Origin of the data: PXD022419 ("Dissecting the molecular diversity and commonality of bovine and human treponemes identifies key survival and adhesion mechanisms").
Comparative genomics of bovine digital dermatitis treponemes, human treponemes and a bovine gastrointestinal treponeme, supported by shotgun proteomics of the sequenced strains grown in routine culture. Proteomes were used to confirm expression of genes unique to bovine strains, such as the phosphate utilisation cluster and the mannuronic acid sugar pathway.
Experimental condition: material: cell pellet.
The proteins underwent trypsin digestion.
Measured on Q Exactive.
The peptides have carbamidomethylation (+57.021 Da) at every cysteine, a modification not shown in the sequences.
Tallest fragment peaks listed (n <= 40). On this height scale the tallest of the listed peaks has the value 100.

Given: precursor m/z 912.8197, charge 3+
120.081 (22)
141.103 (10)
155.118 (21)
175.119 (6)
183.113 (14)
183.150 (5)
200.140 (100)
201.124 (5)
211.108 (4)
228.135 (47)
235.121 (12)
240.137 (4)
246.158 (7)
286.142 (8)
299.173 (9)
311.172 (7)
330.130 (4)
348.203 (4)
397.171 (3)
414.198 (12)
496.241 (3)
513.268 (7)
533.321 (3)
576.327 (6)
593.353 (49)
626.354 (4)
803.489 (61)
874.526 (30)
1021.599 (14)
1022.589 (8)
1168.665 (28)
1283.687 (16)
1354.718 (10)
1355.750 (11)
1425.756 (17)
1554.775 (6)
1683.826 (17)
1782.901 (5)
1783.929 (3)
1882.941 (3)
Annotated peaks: 175.119 y1 +R, 246.158 y2 +A, 593.353 y5 +PHI, 803.489 y7 +PI, 874.526 y8 +A, 1021.599 y9 +F, 1168.665 y10 +F, 1283.687 y11 +D, 1354.718 y12 +A, 1425.756 y13 +A, 1683.826 y15 +EE, 1782.901 y16 +V, 228.135 b2 +NI, 299.173 b3 +A, 414.198 b4 +D, 513.268 b5 +V, 626.354 b6 +L, 240.137 y4-NH3(2+), 576.327 y5-NH3, 211.108 b2-NH3, 397.171 b4-NH3, 496.241 b5-NH3, 200.140 a2, 183.113 int. TV-H2O, 201.124 int. TV, 235.121 int. PH, 286.142 int. ADV, 330.130 int. EEA, 348.203 int. IPH, 120.081 immonium F
Top hit: NIADVLNLTVEEAADFFAPIPHIAR
How sure: near certain, 99%
PTMs: none
Chemical formula: C125H194N32O37
Mass error: +3.3 ppm
Explained intensity: 87%
Bonds covered: 17 of 24
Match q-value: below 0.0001
Protein match: UvrABC system protein A (uvrA, A0A0B7GW84)
Residues: 797-821
Neutral mass: 2735.437 Da
Residues the ladder does not order: N1-I2, N7-T9, P19-I20, P21-I23